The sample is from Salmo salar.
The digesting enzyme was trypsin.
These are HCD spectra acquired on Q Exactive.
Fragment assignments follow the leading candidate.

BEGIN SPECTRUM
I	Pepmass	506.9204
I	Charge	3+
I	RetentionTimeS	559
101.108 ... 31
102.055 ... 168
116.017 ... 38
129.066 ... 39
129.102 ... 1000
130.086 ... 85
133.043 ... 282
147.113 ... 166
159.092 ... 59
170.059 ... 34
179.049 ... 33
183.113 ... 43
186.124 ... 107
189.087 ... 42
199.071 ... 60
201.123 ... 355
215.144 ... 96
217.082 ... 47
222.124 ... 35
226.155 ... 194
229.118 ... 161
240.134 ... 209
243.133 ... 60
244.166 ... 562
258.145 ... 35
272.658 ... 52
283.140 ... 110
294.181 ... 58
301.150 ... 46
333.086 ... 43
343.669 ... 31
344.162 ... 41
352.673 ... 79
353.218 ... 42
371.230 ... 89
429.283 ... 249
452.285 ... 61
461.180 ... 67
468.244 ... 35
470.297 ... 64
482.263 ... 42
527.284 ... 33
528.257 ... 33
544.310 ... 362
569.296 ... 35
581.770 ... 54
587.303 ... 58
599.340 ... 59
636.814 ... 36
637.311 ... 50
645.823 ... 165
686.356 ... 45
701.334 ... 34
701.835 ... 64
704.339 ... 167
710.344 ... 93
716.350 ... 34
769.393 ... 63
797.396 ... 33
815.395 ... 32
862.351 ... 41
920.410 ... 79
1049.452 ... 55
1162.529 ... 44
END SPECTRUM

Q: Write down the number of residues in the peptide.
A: Residues: 13.

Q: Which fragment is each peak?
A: 147.113: y1+ +K, 244.166: y2+ +P, 429.283: y4+ +GK, 215.144: y4++, 544.310: y5+ +N(deam), 272.658: y5++, 704.339: y6+ +C(cam), 352.673: y6++, 920.410: y8+ +SE, 1049.452: y9+ +E, 581.770: y10++ +L, 645.823: y11++ +K, 710.344: y12++ +E, 229.118: b2+ +VE, 470.297: b4+ +KL, 599.340: b5+ +E, 129.102: y1-H2O+, 130.086: y1-NH3+, 226.155: y2-H2O+, 527.284: y5-NH3+, 344.162: y6-NH3++, 636.814: y11-H2O++, 637.311: y11-NH3++, 701.334: y12-H2O++, 701.835: y12-NH3++, 452.285: b4-H2O+, 797.396: b7-H2O+, 201.123: a2+, 186.124: int(GK), 189.087: int(ES-CO), 199.071: int(ES-H2O), 217.082: int(ES), 240.134: int(EK-H2O), 243.133: int(LE), 258.145: int(EK), 301.150: int(N(deam)GK), 333.086: int(C(cam)N(deam)G), 353.218: int(EKL-H2O), 371.230: int(EKL), 461.180: int(C(cam)N(deam)GK), 101.108: Imm-K, 102.055: Imm-E, 133.043: Imm-C(cam)

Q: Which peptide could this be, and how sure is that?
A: VEKLESEC(cam)N(deam)GKPK - secure

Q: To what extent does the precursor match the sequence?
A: The error is -0.1 ppm, given a calculated m/z of 506.9205.

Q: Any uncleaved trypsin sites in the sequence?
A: 1 in total, after K3.

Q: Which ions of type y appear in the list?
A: y1, y2, y4, y5, y6, y8, y9, y10, y11 and y12.

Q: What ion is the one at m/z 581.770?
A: Peak at m/z 581.770, assigned y10++: the last 10 residues (LESECNGKPK), charge 2+.